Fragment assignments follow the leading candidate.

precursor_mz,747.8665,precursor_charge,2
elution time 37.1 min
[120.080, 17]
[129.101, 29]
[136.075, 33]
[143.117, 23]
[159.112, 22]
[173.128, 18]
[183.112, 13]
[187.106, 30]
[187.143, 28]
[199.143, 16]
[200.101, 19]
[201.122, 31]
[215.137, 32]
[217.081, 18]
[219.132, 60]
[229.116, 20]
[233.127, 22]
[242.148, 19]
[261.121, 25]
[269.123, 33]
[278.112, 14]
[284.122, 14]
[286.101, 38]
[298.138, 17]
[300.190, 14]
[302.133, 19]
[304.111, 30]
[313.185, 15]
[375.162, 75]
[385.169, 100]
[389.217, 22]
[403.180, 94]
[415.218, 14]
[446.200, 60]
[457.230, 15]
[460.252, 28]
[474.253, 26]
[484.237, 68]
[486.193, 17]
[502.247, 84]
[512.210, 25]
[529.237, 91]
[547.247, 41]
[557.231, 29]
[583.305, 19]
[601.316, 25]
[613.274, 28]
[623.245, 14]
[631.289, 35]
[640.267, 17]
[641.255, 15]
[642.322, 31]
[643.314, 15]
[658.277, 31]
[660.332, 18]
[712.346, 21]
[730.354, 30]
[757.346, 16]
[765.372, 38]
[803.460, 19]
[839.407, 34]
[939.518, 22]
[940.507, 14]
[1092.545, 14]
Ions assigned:
385.169  b4-H2O
403.180  b4
502.247  b5
375.162  internal PYN
484.237  b5-H2O
219.132  y2
446.200  internal PYNA
547.247  internal PYNAT
765.372  y7
286.101  internal SDT-H2O
136.075  immonium Y
201.122  y2-H2O
730.354  b7
187.106  b2
304.111  internal SDT
474.253  a5
601.316  b6
159.112  a2
712.346  b7-H2O
302.133  b3
583.305  b6-H2O
660.332  internal PYNATL
284.122  b3-H2O
300.190  internal TVV
415.218  internal DTVV
1092.545  y10
Candidate peptides:
#1 VSDTVVEPYNATLS 0.99
Modified residues: none; Theoretical neutral mass: 1493.7250 Da; Backbone bonds with an ion: 7 of 13; Neutral mass: 1493.718 Da; Cleavage: one end was not made by the enzyme

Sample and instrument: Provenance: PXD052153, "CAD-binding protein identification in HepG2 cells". Source species: Homo sapiens. Recorded for this sample: strain: HepG2; material: cell lysate; genotype: stable expression of FLAG-tagged CAD; treatment: pull-down with bait FLAG-CAD; extract: anti-FLAG M2 affinity purification, on-bead tryptic digest. The digestion used trypsin. Mass spectrometer Q Exactive, fragmentation HCD.